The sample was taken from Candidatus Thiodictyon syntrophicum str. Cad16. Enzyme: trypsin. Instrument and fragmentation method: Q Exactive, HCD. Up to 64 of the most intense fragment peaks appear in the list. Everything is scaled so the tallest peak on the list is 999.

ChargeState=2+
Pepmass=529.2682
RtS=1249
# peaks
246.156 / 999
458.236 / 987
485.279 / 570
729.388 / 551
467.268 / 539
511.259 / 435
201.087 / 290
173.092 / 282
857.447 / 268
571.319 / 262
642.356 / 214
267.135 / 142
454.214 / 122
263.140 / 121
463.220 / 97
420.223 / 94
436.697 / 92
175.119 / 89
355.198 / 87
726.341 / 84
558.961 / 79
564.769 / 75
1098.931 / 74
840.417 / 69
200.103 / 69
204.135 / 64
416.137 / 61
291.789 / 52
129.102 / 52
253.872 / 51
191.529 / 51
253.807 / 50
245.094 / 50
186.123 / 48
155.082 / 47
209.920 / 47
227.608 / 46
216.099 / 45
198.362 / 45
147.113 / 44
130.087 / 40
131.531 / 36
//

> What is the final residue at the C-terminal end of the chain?
The residue is arginine (R).

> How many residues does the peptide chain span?
Length: 10 residues.

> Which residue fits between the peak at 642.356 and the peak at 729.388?
Delta = 87.032; match: serine (S) (residue mass 87.032).

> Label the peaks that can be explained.
y1 +R 175.119; y2 +A 246.156; y4 +PD 458.236; y5 +I 571.319; y6 +A 642.356; y7 +S 729.388; y8 +Q 857.447; b2 +AE 201.087; y8-NH3 840.417; y8-H2O^2 420.223; a2 173.092; int(QS) 216.099

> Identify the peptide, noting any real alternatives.
AEQSAIPDAR (99%)